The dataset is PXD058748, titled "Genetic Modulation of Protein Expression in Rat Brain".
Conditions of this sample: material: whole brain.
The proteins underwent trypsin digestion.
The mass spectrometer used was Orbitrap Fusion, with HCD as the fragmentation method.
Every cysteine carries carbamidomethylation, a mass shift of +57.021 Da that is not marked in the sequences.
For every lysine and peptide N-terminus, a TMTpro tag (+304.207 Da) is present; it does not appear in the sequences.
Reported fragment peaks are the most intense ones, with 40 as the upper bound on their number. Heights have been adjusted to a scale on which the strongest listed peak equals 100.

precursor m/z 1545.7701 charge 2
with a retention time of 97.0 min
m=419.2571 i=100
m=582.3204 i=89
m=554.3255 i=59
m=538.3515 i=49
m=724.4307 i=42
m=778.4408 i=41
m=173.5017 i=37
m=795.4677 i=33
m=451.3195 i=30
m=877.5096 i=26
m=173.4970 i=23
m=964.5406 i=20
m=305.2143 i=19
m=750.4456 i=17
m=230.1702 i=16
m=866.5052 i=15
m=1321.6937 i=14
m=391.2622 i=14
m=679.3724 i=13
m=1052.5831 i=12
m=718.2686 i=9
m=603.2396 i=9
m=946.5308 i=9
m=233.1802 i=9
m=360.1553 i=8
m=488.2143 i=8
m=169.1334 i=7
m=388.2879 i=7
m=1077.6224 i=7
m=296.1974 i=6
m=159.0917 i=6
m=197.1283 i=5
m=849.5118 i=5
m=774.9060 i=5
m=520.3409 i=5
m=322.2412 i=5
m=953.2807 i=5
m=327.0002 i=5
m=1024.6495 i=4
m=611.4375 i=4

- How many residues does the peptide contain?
  21 residues.

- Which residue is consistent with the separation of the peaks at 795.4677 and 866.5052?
  Gap: 71.0375 | Match: alanine (A) | Residue mass: 71.0371

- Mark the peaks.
    451.3195 y1 +K
  538.3515 y2 +S
  724.4307 y3 +W
  795.4677 y4 +A
  866.5052 y5 +A
  1052.5831 y6 +W
  419.2571 b1 +N
  582.3204 b2 +Y
  679.3724 b3 +P
  778.4408 b4 +V
  877.5096 b5 +V
  964.5406 b6 +S
  1077.6224 b7 +I
  1321.6937 b9 +ED
  520.3409 y2-H2O
  946.5308 b6-H2O
  391.2622 a1
  554.3255 a2
  750.4456 a4
  849.5118 a5
  169.1334 int. PV-CO
  197.1283 int. PV
  296.1974 int. PVV
  360.1553 int. DPF
  488.2143 int. PFDQ
  603.2396 int. PFDQD
  718.2686 int. PFDQDD
  159.0917 immonium W
  305.2143 intact tag

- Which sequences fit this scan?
  NYPVVSIEDPFDQDDWAAWSK
Certainty: confident

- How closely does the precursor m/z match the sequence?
  m/z (calc) = 1545.7707; error = -0.4 ppm.

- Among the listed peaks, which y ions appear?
  y1, y2, y3, y4, y5 and y6.

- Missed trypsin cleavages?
  It has none.